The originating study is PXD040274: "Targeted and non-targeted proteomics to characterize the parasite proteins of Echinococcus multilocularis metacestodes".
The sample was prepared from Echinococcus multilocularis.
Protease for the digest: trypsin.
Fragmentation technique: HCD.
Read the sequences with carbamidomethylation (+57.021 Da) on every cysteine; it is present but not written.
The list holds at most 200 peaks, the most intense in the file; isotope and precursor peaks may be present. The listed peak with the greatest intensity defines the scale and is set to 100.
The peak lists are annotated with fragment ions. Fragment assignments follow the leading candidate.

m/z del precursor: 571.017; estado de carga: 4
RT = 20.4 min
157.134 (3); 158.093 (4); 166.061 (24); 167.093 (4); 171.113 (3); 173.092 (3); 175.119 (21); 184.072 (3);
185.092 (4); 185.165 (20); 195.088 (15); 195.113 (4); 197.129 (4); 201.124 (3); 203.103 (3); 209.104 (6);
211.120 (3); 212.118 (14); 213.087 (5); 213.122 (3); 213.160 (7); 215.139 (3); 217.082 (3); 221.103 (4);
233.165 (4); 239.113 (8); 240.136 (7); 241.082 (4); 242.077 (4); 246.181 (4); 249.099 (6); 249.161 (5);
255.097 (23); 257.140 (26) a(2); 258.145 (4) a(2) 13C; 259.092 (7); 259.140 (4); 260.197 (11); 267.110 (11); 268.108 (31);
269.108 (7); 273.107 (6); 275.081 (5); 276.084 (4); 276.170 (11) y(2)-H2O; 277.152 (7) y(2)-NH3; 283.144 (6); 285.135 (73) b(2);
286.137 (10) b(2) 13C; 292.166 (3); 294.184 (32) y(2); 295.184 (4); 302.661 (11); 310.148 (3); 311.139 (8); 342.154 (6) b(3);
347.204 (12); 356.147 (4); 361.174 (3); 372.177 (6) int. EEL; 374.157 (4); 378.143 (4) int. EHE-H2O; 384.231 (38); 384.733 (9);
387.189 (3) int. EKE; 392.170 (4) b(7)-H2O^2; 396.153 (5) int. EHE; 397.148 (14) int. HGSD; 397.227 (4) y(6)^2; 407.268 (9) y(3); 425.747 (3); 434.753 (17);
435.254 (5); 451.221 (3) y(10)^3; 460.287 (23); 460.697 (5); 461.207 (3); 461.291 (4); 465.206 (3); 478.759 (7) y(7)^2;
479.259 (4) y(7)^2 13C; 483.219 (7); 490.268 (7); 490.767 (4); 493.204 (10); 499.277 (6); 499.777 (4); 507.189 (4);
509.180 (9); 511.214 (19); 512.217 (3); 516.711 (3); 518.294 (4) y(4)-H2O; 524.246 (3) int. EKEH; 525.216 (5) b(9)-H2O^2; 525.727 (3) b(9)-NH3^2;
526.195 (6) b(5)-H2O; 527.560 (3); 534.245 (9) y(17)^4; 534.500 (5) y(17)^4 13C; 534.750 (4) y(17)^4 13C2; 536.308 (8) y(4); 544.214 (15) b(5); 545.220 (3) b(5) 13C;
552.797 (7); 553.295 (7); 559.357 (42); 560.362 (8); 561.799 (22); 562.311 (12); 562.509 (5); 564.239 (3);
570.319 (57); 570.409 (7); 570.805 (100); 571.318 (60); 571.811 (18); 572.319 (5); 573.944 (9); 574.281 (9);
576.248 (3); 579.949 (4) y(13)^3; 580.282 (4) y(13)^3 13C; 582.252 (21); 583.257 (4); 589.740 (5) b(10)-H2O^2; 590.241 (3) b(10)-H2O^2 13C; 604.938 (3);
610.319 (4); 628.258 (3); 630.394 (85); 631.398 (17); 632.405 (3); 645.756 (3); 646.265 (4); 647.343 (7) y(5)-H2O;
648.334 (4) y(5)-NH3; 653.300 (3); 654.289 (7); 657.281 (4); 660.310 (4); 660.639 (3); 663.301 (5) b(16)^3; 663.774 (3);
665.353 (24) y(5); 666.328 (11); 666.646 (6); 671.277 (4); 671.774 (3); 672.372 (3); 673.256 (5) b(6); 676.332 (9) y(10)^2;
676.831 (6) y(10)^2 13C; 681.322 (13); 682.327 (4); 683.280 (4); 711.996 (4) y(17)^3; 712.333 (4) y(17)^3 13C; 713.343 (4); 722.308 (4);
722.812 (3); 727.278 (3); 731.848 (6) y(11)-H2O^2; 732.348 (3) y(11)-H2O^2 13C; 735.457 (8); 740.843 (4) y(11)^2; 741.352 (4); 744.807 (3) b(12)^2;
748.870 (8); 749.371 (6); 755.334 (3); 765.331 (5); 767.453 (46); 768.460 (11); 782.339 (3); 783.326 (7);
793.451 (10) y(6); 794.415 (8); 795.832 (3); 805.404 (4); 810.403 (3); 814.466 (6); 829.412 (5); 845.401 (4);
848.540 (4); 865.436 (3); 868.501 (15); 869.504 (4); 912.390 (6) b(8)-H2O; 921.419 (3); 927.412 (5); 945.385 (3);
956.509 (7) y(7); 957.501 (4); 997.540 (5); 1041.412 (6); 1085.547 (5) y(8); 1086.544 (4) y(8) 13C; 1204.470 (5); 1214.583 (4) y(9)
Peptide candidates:
- FHGSDEKEHEEYKEELFK (confidence 99%)
Mods: none
Calculated monoisotopic mass: 2280.0335 Da
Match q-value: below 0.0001
Observed mass: 2280.039 Da